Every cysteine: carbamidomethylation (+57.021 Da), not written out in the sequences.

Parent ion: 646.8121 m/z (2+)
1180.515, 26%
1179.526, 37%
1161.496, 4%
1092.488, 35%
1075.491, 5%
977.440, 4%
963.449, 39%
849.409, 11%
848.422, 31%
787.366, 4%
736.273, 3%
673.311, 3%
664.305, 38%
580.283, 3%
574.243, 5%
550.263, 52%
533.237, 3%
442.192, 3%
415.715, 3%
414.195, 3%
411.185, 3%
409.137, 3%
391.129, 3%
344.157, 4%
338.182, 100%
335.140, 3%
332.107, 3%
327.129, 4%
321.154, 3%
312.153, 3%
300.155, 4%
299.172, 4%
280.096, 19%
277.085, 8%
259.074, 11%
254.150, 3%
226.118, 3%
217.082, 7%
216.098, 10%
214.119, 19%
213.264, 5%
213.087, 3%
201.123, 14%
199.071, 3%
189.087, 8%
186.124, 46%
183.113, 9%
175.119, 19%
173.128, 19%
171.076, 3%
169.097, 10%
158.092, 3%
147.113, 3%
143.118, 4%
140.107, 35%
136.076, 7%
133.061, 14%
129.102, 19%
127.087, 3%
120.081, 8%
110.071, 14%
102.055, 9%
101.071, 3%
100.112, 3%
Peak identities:
ion	m/z
y1	175.119
y2	338.182
y4	550.263
y5	664.305
y6	848.422
y7	963.449
y8	1092.488
y9	1179.526
b2	201.123
y1-NH3	158.092
y2-NH3	321.154
y4-NH3	533.237
y6-H2O(2+)	415.715
b2-H2O	183.113
b3-H2O	312.153
a2	173.128
SE-CO internal	189.087
SE-H2O internal	199.071
PD internal	213.087
SE internal	217.082
K(prop)N internal	299.172
DK(prop) internal	300.155
NPD internal	327.129
SED internal	332.107
DK(prop)N internal	414.195
immonium E	102.055
immonium Y	136.076
Hits:
* ISEDK(prop)NPDYR, probability 90%
PTMs: propionylation on K5
Theoretical neutral mass: 1291.6044 Da
Matched intensity: 59%
Residues whose order the peaks leave open: P7-D8

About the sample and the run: Peptides were generated by digestion with trypsin. The mass spectrometer was Q Exactive HF.